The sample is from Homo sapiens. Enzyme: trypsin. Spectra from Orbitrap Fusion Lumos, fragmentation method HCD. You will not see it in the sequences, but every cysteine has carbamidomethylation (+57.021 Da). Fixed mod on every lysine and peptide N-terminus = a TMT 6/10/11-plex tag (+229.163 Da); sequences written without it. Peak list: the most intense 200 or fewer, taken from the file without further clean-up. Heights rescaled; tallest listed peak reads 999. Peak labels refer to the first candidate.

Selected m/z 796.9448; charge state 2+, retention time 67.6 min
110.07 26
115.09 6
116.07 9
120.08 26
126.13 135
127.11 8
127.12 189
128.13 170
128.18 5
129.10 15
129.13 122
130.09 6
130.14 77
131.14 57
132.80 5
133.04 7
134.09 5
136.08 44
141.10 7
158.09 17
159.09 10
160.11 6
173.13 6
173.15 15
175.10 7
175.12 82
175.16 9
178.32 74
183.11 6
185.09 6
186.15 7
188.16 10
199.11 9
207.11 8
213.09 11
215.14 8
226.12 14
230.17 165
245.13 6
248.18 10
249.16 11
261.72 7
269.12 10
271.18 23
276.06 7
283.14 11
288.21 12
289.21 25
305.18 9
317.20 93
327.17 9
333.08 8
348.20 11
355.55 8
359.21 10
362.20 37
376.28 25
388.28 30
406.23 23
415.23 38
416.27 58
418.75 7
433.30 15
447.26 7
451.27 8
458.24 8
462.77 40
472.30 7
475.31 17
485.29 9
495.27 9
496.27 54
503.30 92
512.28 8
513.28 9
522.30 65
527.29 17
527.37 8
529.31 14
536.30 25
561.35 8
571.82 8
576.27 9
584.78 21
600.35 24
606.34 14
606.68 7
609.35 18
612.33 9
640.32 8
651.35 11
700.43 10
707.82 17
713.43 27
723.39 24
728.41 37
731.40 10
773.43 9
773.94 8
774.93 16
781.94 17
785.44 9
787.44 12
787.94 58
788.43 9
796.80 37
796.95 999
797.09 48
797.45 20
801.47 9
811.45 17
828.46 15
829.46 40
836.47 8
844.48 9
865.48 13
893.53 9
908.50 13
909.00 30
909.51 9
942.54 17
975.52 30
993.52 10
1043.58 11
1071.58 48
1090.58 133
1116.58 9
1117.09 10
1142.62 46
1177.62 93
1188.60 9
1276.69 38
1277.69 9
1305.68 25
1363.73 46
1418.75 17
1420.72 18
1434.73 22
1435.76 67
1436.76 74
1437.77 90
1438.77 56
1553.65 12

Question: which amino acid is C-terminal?
R, arginine.

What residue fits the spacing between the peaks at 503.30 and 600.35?
A gap of 97.05 fits proline (P), residue mass 97.05.

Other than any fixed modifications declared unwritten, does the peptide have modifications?
No modifications to list.

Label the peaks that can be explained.
* 175.12 = y1 +R
* 288.21 = y2 +I
* 451.27 = y3 +Y
* 522.30 = y4 +A
* 651.35 = y5 +E
* 865.48 = y7 +TL
* 993.52 = y8 +Q
* 1090.58 = y9 +P
* 1177.62 = y10 +S
* 1276.69 = y11 +V
* 317.20 = b1 +S
* 416.27 = b2 +V
* 503.30 = b3 +S
* 600.35 = b4 +P
* 728.41 = b5 +Q
* 829.46 = b6 +T
* 942.54 = b7 +L
* 1071.58 = b8 +E
* 1142.62 = b9 +A
* 1305.68 = b10 +Y
* 1418.75 = b11 +I
* 158.09 = y1-NH3
* 271.18 = y2-NH3
* 975.52 = y8-H2O
* 485.29 = b3-H2O
* 811.45 = b6-H2O
* 289.21 = a1
* 388.28 = a2
* 475.31 = a3
* 801.47 = a6
* 1277.69 = a10
* 787.94 = prec-H2O++
* 796.95 = prec++
* 185.09 = internal SP
* 215.14 = internal TL
* 226.12 = internal PQ
* 327.17 = internal PQT
* 640.32 = internal PQTLEA
* 136.08 = Y immonium
* 230.17 = cleaved tag
* 126.13 = tag reporter
* 127.12 = tag reporter
* 128.13 = tag reporter
* 129.13 = tag reporter
* 130.14 = tag reporter
* 131.14 = tag reporter
* 797.45 = prec++ isotope

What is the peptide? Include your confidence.
SVSPQTLEAYIR
Confidence: confident, 99%
Not ruled out: none

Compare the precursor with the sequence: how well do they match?
m/z (calc) = 796.9459; error = -1.4 ppm.

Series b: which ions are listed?
b1, b2, b3, b4, b5, b6, b7, b8, b9, b10 and b11.

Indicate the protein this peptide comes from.
Spastin (SPAST, Q9UBP0), residues 595 to 606.